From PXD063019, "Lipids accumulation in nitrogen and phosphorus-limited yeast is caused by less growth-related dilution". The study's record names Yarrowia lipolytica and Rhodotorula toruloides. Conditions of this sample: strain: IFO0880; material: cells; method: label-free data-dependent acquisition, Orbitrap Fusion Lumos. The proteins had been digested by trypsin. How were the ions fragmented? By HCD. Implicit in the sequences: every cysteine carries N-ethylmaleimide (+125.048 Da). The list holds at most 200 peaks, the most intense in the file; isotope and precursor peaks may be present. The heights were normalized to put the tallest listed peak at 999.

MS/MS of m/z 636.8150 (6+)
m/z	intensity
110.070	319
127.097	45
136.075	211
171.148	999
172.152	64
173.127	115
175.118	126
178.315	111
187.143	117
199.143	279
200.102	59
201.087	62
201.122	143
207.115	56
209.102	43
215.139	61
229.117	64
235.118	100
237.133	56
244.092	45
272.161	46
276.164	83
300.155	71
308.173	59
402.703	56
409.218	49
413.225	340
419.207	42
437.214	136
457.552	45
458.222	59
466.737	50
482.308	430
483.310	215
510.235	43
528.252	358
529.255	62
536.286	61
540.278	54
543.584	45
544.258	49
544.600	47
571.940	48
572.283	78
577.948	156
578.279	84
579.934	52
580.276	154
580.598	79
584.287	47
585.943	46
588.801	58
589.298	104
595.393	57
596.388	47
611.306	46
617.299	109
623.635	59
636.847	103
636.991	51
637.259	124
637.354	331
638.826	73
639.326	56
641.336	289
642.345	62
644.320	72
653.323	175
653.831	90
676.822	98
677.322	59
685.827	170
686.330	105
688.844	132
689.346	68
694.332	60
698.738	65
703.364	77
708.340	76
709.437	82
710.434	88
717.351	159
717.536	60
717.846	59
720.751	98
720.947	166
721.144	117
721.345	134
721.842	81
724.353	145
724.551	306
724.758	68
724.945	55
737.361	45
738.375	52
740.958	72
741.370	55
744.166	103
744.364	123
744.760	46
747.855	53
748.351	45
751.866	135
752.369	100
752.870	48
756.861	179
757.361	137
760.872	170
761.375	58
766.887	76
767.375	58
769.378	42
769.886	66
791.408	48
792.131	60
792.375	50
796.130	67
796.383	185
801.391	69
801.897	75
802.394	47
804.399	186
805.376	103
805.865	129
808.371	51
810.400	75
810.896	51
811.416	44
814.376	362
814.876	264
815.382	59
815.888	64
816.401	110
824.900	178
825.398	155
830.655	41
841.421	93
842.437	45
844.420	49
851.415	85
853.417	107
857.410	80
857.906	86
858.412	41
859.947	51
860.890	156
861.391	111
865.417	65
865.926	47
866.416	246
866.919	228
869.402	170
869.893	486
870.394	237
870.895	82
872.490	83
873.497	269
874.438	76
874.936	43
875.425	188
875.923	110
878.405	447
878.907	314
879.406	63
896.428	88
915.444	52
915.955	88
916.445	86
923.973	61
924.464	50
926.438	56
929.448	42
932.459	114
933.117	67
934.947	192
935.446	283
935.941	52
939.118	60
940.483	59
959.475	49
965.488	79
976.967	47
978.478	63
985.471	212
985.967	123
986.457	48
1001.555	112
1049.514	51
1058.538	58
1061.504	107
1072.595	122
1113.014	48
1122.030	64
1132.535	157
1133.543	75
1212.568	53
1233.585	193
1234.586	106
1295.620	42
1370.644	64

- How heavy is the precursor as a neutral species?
  3814.846 Da, i.e. (m/z − 1.00728) × 6.

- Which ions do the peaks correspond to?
  immonium H = 110.070, immonium Y = 136.075, a2 = 171.148, a2 isotope = 172.152, y1 = 175.118, int TL-CO = 187.143, b2 = 199.143, int AQ = 200.102, int EA = 201.087, int VE-CO = 201.122, y3^2 = 207.115, int HA = 209.102, int TL = 215.139, int VE = 229.117, int HP = 235.118, int VH = 237.133, int QD = 244.092, y2 = 276.164, int VEA = 300.155, int AVH = 308.173, y6^2 = 402.703, y3 = 413.225, int EAVH = 437.214, y11^3 = 457.552, y7-NH3^2 = 458.222, y7^2 = 466.737, y4 = 528.252, y4 isotope = 529.255, y15^3 = 585.943, y10^2 = 617.299, y16^3 = 623.635, y5 = 641.336, y5 isotope = 642.345, y11-H2O^2 = 676.822, y11-H2O^2 isotope = 677.322, y11^2 = 685.827, y11^2 isotope = 686.330, y12^2 = 721.345, y12^2 isotope = 721.842, y13-H2O^2 = 747.855, y13-H2O^2 isotope = 748.351, y13^2 = 756.861, y13^2 isotope = 757.361, y6 = 804.399, y14-H2O^2 = 805.376, y14-NH3^2 = 805.865, y14^2 = 814.376, y14^2 isotope = 814.876, y14^2 2nd isotope = 815.382, y14^2 3rd isotope = 815.888, b17^2 = 859.947, y15-H2O^2 = 869.402, y15-NH3^2 = 869.893, y15-NH3^2 isotope = 870.394, y15-NH3^2 2nd isotope = 870.895, y15^2 = 878.405, y15^2 isotope = 878.907, y15^2 2nd isotope = 879.406, b18^2 = 923.973, y25^3 = 926.438, y7 = 932.459, y16^2 = 934.947, y16^2 isotope = 935.446, y16^2 2nd isotope = 935.941, b19-H2O^2 = 965.488, y17-NH3^2 = 976.967, y17^2 = 985.471, y17^2 isotope = 985.967, y8 = 1061.504, y20-NH3^2 = 1113.014, y9 = 1132.535, y9 isotope = 1133.543, y22-NH3^2 = 1212.568, y10 = 1233.585, y10 isotope = 1234.586, y11 = 1370.644

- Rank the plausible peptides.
  1) VVEAVHPHAVHAQQAGSQTLQDAAHTAEQYLDHTR, probability 0.99

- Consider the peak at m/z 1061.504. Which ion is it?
  Peak m/z 1061.504 -> y8: the last 8 residues (EQYLDHTR), charge 1+.